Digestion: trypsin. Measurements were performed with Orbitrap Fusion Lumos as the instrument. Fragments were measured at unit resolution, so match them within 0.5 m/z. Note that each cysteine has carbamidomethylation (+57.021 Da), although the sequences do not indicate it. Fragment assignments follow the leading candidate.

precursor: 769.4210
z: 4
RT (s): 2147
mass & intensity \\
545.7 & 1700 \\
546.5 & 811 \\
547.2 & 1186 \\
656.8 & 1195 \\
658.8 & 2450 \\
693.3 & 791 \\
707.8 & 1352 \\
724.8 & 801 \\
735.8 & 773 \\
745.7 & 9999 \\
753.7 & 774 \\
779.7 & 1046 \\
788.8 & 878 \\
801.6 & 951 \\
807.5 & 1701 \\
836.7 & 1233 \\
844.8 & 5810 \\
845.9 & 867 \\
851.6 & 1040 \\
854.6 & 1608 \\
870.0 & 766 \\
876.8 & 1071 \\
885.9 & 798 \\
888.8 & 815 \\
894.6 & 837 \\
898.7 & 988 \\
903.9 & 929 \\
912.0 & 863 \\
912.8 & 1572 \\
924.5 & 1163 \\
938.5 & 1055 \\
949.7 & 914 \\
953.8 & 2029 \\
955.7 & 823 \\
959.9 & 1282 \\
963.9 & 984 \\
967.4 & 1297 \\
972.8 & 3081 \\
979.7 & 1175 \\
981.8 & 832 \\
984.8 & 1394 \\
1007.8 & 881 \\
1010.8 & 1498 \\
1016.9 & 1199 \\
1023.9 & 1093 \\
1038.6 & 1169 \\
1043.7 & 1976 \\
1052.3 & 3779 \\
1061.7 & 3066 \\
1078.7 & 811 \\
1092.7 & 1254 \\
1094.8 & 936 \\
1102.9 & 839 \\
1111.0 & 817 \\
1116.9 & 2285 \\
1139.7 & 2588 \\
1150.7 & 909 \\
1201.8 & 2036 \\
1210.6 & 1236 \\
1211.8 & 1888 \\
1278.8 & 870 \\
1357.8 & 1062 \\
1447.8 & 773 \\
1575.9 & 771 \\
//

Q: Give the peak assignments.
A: 545.7 [y4]; 658.8 [y5 +L]; 745.7 [y6 +S]; 844.8 [y7 +V]; 972.8 [y8 +Q]; 1043.7 [y9 +A]; 1201.8 [y11 +SA]; 1357.8 [y13 +GV]; 876.8 [y16++ +EKH]; 1061.7 [y20++]; 1210.6 [y23++ +PTV]; 807.5 [y23+++]; 753.7 [b7]; 854.6 [b8 +T]; 953.8 [b9 +V]; 1010.8 [b10 +G]; 1139.7 [b11 +E]; 1016.9 [b20++]; 1052.3 [b21++ +A]; 955.7 [y8-NH3]; 836.7 [b8-H2O]; 1007.8 [b20-H2O++]; 546.5 [y4 13C]; 845.9 [y7 13C]

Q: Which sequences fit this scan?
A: GKILDEPTVGEIAEKHGVSAAQVSLAWLR
Reliability: 0.99

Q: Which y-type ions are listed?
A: y4, y5, y6, y7, y8, y9, y11, y13, y16, y20 and y23.